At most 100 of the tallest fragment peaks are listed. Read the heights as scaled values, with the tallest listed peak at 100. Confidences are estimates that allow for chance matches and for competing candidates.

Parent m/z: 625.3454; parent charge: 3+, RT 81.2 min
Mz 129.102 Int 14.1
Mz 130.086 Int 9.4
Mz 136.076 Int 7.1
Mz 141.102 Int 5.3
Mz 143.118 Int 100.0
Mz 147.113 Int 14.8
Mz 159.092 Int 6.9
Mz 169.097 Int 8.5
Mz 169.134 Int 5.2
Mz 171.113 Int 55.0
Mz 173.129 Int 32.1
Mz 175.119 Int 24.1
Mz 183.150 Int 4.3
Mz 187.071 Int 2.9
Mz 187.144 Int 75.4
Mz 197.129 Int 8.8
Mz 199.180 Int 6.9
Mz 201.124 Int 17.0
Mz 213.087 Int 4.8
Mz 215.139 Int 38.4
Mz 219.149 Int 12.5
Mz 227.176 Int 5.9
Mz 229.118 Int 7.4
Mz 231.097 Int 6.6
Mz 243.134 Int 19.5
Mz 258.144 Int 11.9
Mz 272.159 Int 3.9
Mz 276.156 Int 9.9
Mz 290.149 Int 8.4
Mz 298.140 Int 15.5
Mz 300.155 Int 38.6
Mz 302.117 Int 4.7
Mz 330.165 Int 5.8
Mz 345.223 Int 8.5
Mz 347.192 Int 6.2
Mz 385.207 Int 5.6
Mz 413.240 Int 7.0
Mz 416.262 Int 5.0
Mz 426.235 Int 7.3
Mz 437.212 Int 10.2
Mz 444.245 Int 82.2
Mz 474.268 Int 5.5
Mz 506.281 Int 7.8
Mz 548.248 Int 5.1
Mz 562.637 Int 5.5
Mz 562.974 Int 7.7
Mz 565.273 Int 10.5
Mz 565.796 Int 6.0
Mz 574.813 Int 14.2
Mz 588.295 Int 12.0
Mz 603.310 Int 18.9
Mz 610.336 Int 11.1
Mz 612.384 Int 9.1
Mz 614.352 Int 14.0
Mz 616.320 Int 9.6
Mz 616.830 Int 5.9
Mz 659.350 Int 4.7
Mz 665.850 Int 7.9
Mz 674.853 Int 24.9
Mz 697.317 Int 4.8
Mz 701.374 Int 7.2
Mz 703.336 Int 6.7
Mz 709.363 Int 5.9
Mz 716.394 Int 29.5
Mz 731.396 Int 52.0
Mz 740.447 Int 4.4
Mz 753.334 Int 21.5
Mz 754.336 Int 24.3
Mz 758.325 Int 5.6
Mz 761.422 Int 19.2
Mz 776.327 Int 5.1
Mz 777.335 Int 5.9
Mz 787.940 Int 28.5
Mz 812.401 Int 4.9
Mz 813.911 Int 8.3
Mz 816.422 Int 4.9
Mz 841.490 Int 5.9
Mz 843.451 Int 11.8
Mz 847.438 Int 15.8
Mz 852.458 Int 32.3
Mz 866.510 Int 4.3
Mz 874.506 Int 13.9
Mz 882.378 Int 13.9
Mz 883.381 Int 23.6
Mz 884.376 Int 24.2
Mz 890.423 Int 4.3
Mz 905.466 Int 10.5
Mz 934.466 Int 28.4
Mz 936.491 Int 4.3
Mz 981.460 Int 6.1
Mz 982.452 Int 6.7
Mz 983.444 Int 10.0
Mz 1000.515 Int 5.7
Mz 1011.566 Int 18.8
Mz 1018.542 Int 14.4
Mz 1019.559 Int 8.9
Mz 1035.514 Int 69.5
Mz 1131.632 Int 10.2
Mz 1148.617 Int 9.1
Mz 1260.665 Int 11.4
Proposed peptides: {"GLELIEAHHLFGIPAEK": "high, 99%"}
Modifications: none
Chemical formula: C87H136N22O24
Monoisotopic mass: 1873.0098 Da
Precursor error: +2.4 ppm
Explained intensity: 50%
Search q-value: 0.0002
Measured neutral mass: 1873.014 Da
Residues the ladder does not order: G1-L2
Marked peaks: 129.102 y1-H2O, 130.086 y1-NH3, 141.102 int(PA-CO), 143.118 a2, 147.113 y1, 169.097 int(PA), 171.113 b2, 199.180 int(LI-CO), 215.139 int(LE-CO), 227.176 int(LI), 243.134 int(LE), 258.144 y2-H2O, 272.159 a3, 276.156 y2, 298.140 int(PAE), 300.155 b3, 330.165 y3-NH3, 347.192 y3, 413.240 b4, 426.235 y4-H2O, 444.245 y4, 506.281 y9++, 574.813 y10++, 610.336 y11++, 614.352 y6, 659.350 b12++, 665.850 y12-H2O++, 674.853 y12++, 731.396 y13++, 761.422 y7, 787.940 y14++, 843.451 y15-H2O++, 852.458 y15++, 874.506 y8, 1000.515 b9, 1011.566 y9, 1148.617 y10, 1260.665 b11

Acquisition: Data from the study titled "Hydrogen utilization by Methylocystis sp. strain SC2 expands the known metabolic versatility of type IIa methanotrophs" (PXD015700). The analysed material came from Methylocystis hydrogenophila. Sample details: strain: SC2; material: cells. Digestion of the proteins employed trypsin. Note that the instrument was Q Exactive.